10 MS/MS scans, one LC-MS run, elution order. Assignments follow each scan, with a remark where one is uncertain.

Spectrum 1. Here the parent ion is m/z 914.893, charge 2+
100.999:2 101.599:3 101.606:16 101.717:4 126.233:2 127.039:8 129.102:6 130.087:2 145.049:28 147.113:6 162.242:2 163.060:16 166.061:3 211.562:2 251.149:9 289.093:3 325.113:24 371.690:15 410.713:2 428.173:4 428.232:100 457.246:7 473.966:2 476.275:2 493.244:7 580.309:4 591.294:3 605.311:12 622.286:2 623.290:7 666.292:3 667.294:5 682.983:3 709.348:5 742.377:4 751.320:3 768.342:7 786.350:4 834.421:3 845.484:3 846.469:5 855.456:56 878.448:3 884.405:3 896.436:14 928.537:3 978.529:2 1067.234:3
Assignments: none
Candidate sequences: none found

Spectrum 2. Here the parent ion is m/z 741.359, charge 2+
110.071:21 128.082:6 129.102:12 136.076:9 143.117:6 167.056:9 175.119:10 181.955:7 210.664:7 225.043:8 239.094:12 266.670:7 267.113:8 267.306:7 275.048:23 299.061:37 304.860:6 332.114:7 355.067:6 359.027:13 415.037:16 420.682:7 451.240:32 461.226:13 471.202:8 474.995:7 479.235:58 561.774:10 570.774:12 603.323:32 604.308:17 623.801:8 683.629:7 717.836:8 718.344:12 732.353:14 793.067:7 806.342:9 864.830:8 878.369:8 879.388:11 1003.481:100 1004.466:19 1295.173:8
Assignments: 175.119 is y1; 603.323 is b5; 718.344 is b6; 732.353 is precursor-H2O^2; 879.388 is y7
Candidate sequences:
  KKAM(ox)QDMSEIER (40%)

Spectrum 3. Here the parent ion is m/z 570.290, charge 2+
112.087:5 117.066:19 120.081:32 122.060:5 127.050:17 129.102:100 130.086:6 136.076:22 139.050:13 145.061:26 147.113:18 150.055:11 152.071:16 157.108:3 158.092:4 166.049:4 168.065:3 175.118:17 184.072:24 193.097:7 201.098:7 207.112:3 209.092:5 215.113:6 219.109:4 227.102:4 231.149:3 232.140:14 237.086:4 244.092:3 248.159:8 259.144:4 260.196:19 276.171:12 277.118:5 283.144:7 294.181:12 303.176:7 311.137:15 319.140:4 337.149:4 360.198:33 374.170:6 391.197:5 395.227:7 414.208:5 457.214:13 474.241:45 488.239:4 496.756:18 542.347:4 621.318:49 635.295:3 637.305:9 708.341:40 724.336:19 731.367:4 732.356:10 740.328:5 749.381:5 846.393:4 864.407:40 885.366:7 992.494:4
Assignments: 120.081 is imm(F); 129.102 is y1-H2O; 130.086 is y1-NH3; 147.113 is y1; 248.159 is y2; 259.144 is b2-NH3; 276.171 is b2; 374.170 is b3-NH3; 391.197 is b3; 395.227 is y3; 488.239 is b8-H2O^2; 496.756 is y8^2; 621.318 is y5; 731.367 is y6-H2O; 732.356 is y6-NH3; 749.381 is y6; 846.393 is y7-H2O; 864.407 is y7; 992.494 is y8
Candidate sequences:
  FKDQPEFTK (99%)
Calculated monoisotopic mass: 1138.5659 Da | Explained intensity: 40% | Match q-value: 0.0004 | Residues whose order the peaks leave open: P5-E6

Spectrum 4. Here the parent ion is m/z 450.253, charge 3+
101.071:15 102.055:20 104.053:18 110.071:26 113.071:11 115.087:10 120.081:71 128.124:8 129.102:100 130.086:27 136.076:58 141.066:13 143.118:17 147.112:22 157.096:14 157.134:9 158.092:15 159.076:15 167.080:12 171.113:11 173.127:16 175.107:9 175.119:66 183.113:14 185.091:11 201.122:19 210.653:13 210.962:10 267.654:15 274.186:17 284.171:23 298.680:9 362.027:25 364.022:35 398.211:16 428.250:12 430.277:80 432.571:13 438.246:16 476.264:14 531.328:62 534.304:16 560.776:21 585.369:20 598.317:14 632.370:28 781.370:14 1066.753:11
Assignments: 158.092 is y1-NH3; 175.119 is y1; 183.113 is b2-NH3; 274.186 is y2; 428.250 is b4; 430.277 is y4; 531.328 is y5; 598.317 is b6-H2O; 632.370 is y6
Candidate sequences:
  KADLSTTTTGVVR (99%)
Calculated monoisotopic mass: 1347.7358 Da | Explained intensity: 28% | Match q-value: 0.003 | Residues whose order the peaks leave open: K1-L4, S5-T7, G10-V11

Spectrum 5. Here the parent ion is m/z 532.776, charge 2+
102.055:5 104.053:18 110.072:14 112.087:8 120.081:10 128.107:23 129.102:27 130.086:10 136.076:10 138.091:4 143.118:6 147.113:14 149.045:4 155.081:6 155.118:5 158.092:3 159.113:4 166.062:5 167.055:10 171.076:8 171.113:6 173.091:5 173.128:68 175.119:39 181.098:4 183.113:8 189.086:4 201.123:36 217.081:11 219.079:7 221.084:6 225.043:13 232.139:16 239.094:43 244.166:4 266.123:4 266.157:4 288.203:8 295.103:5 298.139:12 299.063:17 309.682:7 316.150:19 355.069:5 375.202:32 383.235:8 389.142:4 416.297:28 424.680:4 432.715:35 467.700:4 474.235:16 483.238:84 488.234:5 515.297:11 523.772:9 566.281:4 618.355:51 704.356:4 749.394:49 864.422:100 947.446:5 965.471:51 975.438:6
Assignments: none
Candidate sequences: not identified

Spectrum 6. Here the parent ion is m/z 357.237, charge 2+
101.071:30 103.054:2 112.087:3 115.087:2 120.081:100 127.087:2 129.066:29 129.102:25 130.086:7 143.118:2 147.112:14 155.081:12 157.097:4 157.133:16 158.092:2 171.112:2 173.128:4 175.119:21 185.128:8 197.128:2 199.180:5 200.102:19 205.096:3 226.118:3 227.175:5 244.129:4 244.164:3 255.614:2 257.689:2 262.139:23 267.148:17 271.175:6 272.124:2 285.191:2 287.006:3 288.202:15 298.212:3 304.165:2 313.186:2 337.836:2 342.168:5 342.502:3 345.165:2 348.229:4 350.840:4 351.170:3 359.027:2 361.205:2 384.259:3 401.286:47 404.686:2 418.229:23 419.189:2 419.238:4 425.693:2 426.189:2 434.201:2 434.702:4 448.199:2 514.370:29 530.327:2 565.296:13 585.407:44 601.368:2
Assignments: 101.071 is a2; 112.087 is imm(R-NH3); 129.066 is b2; 157.133 is int AL-CO; 158.092 is y1-NH3; 175.119 is y1; 185.128 is int AL; 199.180 is int LL-CO; 200.102 is b3; 227.175 is int LL; 257.689 is y4^2; 271.175 is y2-NH3; 285.191 is a4; 288.202 is y2; 298.212 is int ALL; 313.186 is b4; 348.229 is precursor-H2O^2; 384.259 is y3-NH3; 401.286 is y3; 514.370 is y4; 585.407 is y5
Candidate sequences:
  GAALLLR (75%)

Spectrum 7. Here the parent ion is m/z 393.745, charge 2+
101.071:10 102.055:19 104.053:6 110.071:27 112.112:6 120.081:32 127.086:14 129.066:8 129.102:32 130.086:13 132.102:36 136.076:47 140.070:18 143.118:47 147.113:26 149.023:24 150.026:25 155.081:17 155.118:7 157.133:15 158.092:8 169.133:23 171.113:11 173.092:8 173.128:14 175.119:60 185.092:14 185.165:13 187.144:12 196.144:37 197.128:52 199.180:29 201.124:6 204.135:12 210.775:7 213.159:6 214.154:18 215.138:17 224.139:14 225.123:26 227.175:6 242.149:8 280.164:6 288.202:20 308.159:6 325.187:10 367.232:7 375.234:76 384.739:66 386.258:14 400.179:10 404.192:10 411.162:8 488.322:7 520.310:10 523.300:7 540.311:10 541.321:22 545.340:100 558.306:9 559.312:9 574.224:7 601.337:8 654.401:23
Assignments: 101.071 is a1; 158.092 is y1-NH3; 175.119 is y1; 214.154 is a2; 224.139 is b2-H2O; 225.123 is b2-NH3; 242.149 is b2; 288.202 is y2; 375.234 is y3; 384.739 is precursor-H2O^2; 488.322 is y4; 545.340 is y5
Candidate sequences:
  QLGISIR (75%)
  QLGLTVR (10%)
More than one peptide fits the precursor and some of the fragments.

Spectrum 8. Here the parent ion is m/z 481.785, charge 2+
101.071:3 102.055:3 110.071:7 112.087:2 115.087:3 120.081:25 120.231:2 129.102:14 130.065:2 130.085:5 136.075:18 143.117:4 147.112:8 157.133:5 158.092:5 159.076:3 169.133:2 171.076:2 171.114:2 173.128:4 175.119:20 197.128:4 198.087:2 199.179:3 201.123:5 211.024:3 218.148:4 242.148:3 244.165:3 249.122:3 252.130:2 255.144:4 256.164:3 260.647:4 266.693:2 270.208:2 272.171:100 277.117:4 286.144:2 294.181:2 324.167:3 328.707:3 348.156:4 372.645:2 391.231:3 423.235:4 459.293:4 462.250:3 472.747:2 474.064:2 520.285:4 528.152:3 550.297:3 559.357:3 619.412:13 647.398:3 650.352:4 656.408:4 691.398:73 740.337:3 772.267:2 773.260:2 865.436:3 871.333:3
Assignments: none
Candidate sequences: unassigned

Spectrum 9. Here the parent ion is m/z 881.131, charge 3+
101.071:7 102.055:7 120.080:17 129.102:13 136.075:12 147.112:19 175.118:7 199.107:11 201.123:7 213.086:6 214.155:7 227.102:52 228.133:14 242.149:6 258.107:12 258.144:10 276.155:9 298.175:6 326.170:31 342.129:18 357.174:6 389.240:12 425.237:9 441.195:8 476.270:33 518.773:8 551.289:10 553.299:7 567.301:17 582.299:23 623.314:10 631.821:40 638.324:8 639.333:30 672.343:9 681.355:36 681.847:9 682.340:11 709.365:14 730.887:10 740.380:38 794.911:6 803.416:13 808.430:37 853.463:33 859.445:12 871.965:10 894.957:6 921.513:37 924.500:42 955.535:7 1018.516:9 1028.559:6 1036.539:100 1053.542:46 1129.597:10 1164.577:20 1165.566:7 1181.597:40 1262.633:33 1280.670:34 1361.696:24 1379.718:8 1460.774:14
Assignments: 101.071 is imm(Q); 102.055 is imm(E); 129.102 is y1-H2O; 136.075 is imm(Y); 147.112 is y1; 199.107 is int PE-CO; 201.123 is int SL; 213.086 is int DP; 227.102 is int PE; 228.133 is int VQ; 258.107 is int QE; 258.144 is y2-H2O; 276.155 is y2; 326.170 is int LDP; 342.129 is int DPE; 357.174 is int VQE; 389.240 is y3; 425.237 is int VLDP; 441.195 is int DPEV; 476.270 is y4; 518.773 is b11^2; 551.289 is b6; 553.299 is int PEVVQ; 567.301 is b12^2; 582.299 is y10-H2O^2; 631.821 is b13^2; 638.324 is b7; 639.333 is y5; 672.343 is b14-H2O^2; 681.355 is b14^2; 682.340 is int PEVVQE; 709.365 is b8; 730.887 is b15^2; 740.380 is y6; 794.911 is b16^2; 803.416 is y14^2; 808.430 is b9; 853.463 is y7; 859.445 is b17^2; 894.957 is b18^2; 921.513 is b10; 924.500 is y8; 1036.539 is b11; 1053.542 is y9; 1164.577 is y10-NH3; 1181.597 is y10; 1262.633 is b13; 1280.670 is y11; 1361.696 is b14; 1460.774 is b15
Candidate sequences:
  GGSVIHSAVLDPEVVQEALTYSLEK (99%)
Calculated monoisotopic mass: 2640.3647 Da | Explained intensity: 90% | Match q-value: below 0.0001 | Residues whose order the peaks leave open: G1-H6

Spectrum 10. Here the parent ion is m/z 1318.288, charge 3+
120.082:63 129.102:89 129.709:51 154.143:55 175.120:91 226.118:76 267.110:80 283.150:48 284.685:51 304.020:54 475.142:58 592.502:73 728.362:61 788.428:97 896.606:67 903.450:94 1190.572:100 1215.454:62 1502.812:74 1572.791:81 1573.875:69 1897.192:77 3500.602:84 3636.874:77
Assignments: none
Candidate sequences: no reliable match

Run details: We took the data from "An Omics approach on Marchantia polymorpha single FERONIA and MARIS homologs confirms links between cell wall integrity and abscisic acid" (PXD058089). Species of origin: Marchantia polymorpha. Peptides were produced with trypsin as the protease. Data were collected with HCD fragmentation on Q Exactive Plus.